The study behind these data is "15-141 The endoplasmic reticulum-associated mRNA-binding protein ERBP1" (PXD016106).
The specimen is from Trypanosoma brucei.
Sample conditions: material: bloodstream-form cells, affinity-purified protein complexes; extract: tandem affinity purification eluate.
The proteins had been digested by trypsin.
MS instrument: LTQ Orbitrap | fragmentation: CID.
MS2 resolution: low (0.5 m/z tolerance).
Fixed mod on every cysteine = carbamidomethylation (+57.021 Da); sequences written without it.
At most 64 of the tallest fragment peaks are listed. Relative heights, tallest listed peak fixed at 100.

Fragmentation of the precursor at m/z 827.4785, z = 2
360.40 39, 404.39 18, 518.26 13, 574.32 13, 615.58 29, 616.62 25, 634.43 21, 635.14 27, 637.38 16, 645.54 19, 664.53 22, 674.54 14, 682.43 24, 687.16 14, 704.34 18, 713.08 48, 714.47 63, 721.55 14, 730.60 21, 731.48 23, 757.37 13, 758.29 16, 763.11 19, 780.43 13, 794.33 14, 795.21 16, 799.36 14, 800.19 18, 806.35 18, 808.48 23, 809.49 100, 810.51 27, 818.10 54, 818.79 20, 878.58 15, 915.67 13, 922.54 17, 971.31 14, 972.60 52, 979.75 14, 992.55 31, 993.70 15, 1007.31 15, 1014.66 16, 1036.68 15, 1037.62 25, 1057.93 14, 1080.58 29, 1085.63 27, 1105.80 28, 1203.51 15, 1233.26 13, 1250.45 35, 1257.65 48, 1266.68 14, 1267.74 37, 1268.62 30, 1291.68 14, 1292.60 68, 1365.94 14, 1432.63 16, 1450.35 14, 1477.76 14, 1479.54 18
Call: ILGLGDLGANGVGISIGK - very high
Modified residues: none; Bonds covered: 8 of 17; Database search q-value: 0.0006; Protein match: Malic enzyme (Tb11.02.3120, Q385M4); Location: 154-171; Taxon: Trypanosoma brucei; Measured neutral mass: 1652.942 Da; Residues the ladder does not order: G3-L4, G5-D6, A9-N10, G11-V12, G13-I14, S15-K18
Peak labels: y16^2+ = 714.47 | precursor-18^2+ = 818.10 | y11 = 972.60 | y14 = 1257.65 | b12 = 1080.58 | y12 = 1085.63 | b7 = 682.43 | y8 = 730.60 | y4 = 404.39 | y6 = 574.32 | y10 = 915.67